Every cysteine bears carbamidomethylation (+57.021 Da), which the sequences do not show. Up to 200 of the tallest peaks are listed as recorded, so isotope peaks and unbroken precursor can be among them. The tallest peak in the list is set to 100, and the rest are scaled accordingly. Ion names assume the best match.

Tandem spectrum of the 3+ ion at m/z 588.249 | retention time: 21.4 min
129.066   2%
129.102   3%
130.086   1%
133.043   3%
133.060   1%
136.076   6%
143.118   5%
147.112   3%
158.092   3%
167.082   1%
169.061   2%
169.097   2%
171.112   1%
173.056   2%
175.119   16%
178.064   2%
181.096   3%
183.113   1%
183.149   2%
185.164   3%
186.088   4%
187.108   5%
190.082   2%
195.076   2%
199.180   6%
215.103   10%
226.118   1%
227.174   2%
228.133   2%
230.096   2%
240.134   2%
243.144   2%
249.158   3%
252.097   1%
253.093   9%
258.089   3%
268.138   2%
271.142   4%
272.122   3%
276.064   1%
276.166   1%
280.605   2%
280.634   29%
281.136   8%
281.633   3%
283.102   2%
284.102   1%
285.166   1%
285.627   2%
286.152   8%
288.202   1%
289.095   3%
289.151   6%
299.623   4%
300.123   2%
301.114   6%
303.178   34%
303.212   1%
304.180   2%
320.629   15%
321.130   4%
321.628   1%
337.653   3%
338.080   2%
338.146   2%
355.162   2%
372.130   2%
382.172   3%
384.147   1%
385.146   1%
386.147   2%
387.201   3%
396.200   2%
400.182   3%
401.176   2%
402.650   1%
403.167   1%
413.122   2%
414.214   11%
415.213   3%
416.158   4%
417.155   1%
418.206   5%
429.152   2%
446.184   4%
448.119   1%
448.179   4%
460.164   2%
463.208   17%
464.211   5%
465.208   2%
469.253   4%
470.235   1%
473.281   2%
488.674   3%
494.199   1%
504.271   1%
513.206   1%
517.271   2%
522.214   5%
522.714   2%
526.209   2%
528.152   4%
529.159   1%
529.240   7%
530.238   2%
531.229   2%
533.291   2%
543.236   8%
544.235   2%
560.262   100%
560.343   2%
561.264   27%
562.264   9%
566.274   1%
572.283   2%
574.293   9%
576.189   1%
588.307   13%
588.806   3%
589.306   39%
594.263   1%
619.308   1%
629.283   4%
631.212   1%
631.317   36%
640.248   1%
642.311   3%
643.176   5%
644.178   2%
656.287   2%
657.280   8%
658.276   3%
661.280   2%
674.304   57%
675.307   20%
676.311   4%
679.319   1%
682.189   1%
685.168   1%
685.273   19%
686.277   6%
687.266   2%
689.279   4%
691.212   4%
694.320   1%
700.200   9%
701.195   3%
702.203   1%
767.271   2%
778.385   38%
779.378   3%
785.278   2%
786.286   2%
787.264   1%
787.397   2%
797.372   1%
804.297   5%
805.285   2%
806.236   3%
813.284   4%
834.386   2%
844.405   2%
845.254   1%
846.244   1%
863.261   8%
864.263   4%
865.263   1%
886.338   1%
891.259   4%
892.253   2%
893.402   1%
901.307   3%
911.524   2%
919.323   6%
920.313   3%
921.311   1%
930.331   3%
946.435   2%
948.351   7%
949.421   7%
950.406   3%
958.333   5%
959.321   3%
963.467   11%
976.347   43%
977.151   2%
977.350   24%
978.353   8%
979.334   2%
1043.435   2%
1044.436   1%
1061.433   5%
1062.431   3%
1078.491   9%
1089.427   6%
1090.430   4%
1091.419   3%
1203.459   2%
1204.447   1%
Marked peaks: y(1) at 175.119, y(2) at 303.178, y(3) at 463.208, y(4) at 560.262, y(4)^2 at 280.634, y(5) at 674.304, y(5)^2 at 337.653, y(6) at 787.397, y(7) at 844.405, b(3) at 414.214, b(4) at 529.240, b(5) at 689.279, b(6) at 804.297, b(6)^2 at 402.650, b(7) at 919.323, b(7)^2 at 460.164, b(8) at 976.347, b(8)^2 at 488.674, b(9) at 1089.427, b(10) at 1203.459, y(1)-NH3 at 158.092, y(2)-H2O at 285.166, y(2)-NH3 at 286.152, y(3)-NH3 at 446.184, y(4)-NH3 at 543.236, y(4)-NH3^2 at 272.122, y(5)-NH3 at 657.280, b(3)-H2O at 396.200, b(7)-H2O at 901.307, b(8)-H2O at 958.333, a(2) at 249.158, a(5) at 661.280, a(8) at 948.351, a(9) at 1061.433, int GI-CO at 143.118, int GI at 171.112, int DG at 173.056, int IN at 228.133, int PC-CO at 230.096, int HD at 253.093, int PC at 258.089, int DC at 276.064, int CQ at 289.095, int PCQ at 386.147, int DGIN at 400.182, int HDC at 413.122, int YHD at 416.158, int HDCD at 528.152, int YHDC at 576.189, imm(C(cam)) at 133.043, imm(Y) at 136.076, y(4)^2 M+1 at 281.136, y(2) M+1 at 304.180, y(3) M+1 at 464.211, int HDCD M+1 at 529.159, b(4) M+1 at 530.238, y(4)-NH3 M+1 at 544.235, y(4) M+1 at 561.264, y(4) M+2 at 562.264, y(5) M+1 at 675.307, y(5) M+2 at 676.311, b(8) M+1 at 977.350, b(8) M+2 at 978.353, a(9) M+1 at 1062.431, b(9) M+1 at 1090.430
Candidates: {"IYHDCDDGINPCQR": 0.99}
Mods: only the fixed ones
Elemental formula: C71H107N23O26S2
Matched intensity: 54%
Stretches of unproven order: I1-H3

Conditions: Digestion enzyme: trypsin. For these spectra the fragmentation method was HCD.